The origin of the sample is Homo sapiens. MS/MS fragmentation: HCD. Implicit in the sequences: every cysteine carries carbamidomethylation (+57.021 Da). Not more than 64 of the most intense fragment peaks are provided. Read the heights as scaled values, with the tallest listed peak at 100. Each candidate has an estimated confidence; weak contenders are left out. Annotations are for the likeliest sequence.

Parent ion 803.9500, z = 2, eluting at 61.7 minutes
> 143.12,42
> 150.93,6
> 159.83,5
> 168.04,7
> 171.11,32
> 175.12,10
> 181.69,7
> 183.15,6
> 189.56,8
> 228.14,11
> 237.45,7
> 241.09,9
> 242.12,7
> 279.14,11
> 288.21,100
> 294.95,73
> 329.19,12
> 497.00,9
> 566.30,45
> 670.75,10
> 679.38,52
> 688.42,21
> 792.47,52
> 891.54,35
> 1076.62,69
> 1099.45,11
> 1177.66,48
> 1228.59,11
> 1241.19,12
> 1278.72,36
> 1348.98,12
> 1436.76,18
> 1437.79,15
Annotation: a2 (143.12), b2 (171.11), y1 (175.12), b3 (228.14), y2 (288.21), y4 (566.30), y5 (679.38), y6 (792.47), y7 (891.54), y9 (1076.62), y10 (1177.66), y11 (1278.72), y13 (1436.76)
Assignment: AVGTTTGQVLLYDLR 0.99
Protein: Nucleolar protein 10 (NOL10, Q9BSC4)
Protein positions: 245-259
Protein's organism: Homo sapiens
Neutral mass: 1605.885 Da
Residues whose order the peaks leave open: A1-V2, G7-Q8, Y12-D13